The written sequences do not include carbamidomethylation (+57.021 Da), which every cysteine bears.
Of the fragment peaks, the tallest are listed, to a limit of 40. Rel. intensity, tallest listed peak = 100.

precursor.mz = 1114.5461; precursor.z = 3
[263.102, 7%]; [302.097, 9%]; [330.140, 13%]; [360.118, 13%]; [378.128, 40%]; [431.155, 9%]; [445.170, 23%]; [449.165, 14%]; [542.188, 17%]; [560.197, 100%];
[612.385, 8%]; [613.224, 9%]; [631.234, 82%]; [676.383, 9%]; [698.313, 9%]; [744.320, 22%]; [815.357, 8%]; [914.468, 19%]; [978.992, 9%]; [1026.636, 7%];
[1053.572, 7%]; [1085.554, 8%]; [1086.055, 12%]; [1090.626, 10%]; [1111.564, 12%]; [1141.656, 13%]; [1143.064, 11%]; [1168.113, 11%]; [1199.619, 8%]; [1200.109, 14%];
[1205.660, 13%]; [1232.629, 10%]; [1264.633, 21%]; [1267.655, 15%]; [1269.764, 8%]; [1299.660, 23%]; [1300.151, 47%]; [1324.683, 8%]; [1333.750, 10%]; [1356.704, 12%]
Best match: (-17.03)-QAFDDAIAELDTLNEESYKDSTLIM(+15.99)QLLR
ID confidence: 0.90
Modified residues: cyclisation to pyroglutamate on the N-terminus and oxidation on M25 | Monoisotopic mass: 3340.6021 Da | Backbone bonds with an ion: 13 of 28 | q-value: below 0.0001 | Protein match: 14-3-3-like protein (PHATRDRAFT_5651, B7G5Y2) | Location: 192-220 | Species: Phaeodactylum tricornutum
Peak identities: 560.197 = b5; 631.234 = b6; 1300.151 = y22++ isotope; 378.128 = FDD internal; 1299.660 = y22++; 445.170 = b4; 744.320 = b7; 542.188 = b5-H2O; 1267.655 = y22-CH4SO++; 449.165 = AFDD internal; 1205.660 = y10; 330.140 = b3; 1141.656 = y10-CH4SO; 1086.055 = y18++ isotope; 1143.064 = y19++; 1090.626 = y9; 1333.750 = y11; 302.097 = DDA internal; 613.224 = b6-H2O; 676.383 = y5; 612.385 = y5-CH4SO; 1085.554 = y18++; 815.357 = b8; 1199.619 = y20++; 263.102 = FD internal; 1026.636 = y9-CH4SO

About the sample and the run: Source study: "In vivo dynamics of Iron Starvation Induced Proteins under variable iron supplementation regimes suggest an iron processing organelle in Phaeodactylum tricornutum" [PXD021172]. The analysed material came from Phaeodactylum tricornutum. Conditions of this sample: material: cells. Peptides were generated by digestion with trypsin. The instrument used was Q Exactive Plus.